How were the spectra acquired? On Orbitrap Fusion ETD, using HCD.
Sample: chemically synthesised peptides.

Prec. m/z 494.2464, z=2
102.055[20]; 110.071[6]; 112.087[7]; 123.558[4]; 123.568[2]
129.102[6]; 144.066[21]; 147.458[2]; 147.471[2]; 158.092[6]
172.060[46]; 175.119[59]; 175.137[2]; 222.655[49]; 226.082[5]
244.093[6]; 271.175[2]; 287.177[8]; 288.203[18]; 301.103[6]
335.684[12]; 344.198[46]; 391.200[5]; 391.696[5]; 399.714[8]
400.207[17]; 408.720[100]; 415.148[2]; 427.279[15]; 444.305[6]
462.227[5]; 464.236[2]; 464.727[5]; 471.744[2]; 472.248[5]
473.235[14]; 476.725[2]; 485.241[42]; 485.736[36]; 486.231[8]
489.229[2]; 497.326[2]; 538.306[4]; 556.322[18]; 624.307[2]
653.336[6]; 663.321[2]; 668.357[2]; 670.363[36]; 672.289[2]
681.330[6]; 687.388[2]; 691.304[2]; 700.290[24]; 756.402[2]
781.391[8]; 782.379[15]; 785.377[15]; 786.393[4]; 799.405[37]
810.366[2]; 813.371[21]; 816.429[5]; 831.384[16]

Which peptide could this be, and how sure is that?
[Acetyl]-EENERLR (90%)

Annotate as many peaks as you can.
175.119: y_1+ | 288.203: y_2+ | 444.305: y_3+ | 287.177: y_4++ | 687.388: y_5+ | 344.198: y_5++ | 816.429: y_6+ | 408.720: y_6++ | 172.060: b_1+ | 301.103: b_2+ | 415.148: b_3+ | 700.290: b_5+ | 813.371: b_6+ | 158.092: y_1-NH3+ | 271.175: y_2-NH3+ | 427.279: y_3-NH3+ | 556.322: y_4-NH3+ | 670.363: y_5-NH3+ | 335.684: y_5-NH3++ | 799.405: y_6-NH3+ | 399.714: y_6-H2O++ | 400.207: y_6-NH3++ | 144.066: a_1+ | 785.377: a_6+ | 485.241: parent-H2O++ | 485.736: parent-NH3++ | 226.082: int(EN-H2O) | 244.093: int(EN) | 102.055: imm E | 112.087: imm R-NH3

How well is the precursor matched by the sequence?
With a calculated m/z of 494.2463, the error comes to +0.1 ppm.

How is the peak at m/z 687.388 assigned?
Identity of m/z 687.388: y_5+ - the last 5 residues (NERLR), charge 1+.

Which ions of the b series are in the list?
b1, b2, b3, b5 and b6.